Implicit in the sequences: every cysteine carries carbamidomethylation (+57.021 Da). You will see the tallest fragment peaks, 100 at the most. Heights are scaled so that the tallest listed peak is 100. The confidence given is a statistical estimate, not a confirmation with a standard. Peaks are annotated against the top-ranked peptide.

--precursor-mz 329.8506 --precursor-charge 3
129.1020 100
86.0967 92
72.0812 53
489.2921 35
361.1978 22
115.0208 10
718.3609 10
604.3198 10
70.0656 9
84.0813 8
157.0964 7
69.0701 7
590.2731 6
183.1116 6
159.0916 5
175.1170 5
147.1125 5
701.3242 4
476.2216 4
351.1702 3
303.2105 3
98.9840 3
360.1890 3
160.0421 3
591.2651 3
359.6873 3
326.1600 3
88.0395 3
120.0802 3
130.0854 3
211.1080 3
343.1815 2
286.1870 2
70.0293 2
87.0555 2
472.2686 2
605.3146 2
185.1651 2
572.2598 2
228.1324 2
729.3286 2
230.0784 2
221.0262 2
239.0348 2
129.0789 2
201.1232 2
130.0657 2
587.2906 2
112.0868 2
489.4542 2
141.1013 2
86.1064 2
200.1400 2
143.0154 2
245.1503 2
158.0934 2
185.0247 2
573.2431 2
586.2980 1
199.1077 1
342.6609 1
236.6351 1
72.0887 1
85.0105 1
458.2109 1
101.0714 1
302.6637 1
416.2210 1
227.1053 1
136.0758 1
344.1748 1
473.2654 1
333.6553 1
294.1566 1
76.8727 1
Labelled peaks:
72.08 → Imm-V
84.08 → Imm-K-NH3
86.10 → Imm-L/I
87.06 → Imm-N
88.04 → Imm-D
112.09 → Imm-R-NH3
129.10 → a_2
130.09 → y_1-NH3
147.11 → y_1
157.10 → b_2
159.09 → Imm-W
200.14 → int. IN-CO
228.13 → int. IN
230.08 → int. ND
236.64 → y_3-NH3^2
245.15 → y_3^2
286.19 → y_2-NH3
302.66 → y_4^2
303.21 → y_2
351.17 → y_5-NH3^2
359.69 → y_5^2
416.22 → y_6^2
458.21 → int. DWR
472.27 → y_3-NH3
489.29 → y_3
572.26 → int. NDWR
587.29 → y_4-NH3
604.32 → y_4
718.36 → y_5
Likeliest peptide: GVINDWRK (99%)
Mods: none | Mass error: +0.2 ppm | Matched intensity: 72% | Cleavages seen: 6 of 7 | Protein: Phosducin (Pdc, Q9QW08) | Position in protein: 24-31 | Order taken from the database: G1-V2

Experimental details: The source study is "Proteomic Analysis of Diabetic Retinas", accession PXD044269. Taxon: Mus musculus. Recorded for this sample: strain: C57BL/6J; material: retina; extract: global proteome (no glycan enrichment). Digestion was done with trypsin. The instrument in this experiment was LTQ Orbitrap Velos; ions were fragmented by HCD.